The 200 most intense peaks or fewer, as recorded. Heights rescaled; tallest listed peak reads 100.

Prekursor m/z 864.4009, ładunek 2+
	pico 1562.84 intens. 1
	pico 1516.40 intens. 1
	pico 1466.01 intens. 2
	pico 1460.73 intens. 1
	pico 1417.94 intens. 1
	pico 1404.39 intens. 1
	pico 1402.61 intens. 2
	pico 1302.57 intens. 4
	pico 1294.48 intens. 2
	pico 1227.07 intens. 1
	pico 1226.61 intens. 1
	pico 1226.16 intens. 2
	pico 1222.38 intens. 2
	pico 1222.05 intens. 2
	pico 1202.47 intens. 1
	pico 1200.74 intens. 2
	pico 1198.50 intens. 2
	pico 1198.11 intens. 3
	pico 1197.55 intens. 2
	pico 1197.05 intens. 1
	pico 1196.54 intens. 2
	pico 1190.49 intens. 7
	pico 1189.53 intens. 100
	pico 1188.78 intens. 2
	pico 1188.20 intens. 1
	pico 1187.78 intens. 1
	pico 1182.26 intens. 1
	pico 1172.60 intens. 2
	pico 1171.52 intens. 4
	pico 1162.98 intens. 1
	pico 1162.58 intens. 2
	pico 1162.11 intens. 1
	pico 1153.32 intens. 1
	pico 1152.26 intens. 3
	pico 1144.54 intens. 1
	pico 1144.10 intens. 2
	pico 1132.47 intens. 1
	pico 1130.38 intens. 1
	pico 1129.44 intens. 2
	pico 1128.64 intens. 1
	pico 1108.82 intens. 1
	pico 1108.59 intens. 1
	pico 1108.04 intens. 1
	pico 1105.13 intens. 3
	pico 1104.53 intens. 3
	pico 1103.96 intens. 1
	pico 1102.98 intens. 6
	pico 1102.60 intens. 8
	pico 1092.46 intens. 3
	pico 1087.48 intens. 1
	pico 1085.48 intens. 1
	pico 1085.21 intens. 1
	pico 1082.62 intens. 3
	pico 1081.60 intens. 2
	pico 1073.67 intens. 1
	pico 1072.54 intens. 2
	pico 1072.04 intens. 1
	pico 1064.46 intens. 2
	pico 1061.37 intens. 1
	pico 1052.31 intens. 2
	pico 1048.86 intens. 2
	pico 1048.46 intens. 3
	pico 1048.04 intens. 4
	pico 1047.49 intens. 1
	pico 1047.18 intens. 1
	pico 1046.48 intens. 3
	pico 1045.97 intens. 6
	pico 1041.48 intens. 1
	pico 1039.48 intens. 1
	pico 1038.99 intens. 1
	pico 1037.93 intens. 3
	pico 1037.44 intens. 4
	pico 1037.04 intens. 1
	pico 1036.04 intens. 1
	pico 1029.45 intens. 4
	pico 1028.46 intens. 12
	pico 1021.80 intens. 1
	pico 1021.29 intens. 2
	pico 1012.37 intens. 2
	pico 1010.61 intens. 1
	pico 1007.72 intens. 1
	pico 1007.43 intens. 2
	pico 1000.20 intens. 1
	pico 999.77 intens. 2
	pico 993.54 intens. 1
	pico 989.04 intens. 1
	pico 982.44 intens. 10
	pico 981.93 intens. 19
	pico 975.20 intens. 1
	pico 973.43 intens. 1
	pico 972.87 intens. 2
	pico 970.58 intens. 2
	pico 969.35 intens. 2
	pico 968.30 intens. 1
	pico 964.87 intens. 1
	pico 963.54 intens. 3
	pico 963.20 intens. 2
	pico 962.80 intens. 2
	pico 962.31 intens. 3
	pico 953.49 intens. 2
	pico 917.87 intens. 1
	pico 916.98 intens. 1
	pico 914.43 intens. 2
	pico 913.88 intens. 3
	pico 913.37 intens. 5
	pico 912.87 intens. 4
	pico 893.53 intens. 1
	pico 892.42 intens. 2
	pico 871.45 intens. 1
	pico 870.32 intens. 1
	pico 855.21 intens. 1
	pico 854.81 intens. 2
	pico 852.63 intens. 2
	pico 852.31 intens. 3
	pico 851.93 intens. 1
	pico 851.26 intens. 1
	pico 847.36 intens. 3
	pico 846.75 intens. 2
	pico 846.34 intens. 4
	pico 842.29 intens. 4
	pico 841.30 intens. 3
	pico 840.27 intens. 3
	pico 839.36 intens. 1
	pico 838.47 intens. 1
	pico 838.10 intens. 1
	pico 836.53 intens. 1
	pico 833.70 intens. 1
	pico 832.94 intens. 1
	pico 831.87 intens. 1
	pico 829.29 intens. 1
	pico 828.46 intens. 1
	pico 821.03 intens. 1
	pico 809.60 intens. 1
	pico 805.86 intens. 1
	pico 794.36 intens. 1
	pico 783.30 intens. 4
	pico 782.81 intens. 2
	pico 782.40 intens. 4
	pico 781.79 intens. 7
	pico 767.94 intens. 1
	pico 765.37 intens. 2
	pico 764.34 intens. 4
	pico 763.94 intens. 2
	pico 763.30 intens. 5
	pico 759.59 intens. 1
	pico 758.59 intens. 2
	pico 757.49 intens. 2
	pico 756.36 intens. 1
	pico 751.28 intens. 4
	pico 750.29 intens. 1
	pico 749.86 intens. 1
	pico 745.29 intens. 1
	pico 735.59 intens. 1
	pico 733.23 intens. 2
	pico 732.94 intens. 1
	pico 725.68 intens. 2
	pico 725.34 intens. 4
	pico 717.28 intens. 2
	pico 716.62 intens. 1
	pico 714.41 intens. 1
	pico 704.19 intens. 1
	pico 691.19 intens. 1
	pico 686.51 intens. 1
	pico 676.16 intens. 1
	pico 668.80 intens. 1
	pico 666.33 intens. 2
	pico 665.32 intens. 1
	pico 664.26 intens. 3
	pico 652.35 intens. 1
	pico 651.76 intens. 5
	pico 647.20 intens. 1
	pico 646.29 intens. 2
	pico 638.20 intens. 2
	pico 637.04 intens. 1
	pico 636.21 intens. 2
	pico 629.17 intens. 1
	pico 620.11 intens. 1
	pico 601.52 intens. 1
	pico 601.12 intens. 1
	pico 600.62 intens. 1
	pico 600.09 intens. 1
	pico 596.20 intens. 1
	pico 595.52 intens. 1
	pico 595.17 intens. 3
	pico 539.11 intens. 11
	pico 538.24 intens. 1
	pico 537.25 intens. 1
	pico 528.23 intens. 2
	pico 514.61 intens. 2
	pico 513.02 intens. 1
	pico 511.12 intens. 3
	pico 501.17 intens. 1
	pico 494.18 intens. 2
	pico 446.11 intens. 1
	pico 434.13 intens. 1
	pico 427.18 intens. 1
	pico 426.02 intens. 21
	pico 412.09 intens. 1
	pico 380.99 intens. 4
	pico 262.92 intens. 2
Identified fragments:
664.26: y6
763.30: y7
1092.46: y10
1189.53: y11
595.17: y11++
1302.57: y12
651.76: y12++
426.02: b3
539.11: b4
1064.46: b9
1171.52: y11-H2O
1046.48: b9-H2O
427.18: b3 isotope
665.32: y6 isotope
1172.60: y11-H2O isotope
1190.49: y11 isotope
Candidates, best first:
#1 DFYIPAEEVTETEGK (99%)
Mods: none
Molecular formula: C77H114N16O29
Backbone bonds with an ion: 5 of 14
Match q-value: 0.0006
Residues the ladder does not order: D1-Y3, A6-E8, T10-K15

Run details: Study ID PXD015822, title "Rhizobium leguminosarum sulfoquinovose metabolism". Organism(s): Rhizobium cf. leguminosarum. Experimental condition: material: whole cell lysate; treatment: sulfoquinovose. The digestion used trypsin. MS2 spectra: CID, acquired on LTQ Orbitrap Elite. Low-resolution MS/MS; allow 0.5 m/z on fragment masses.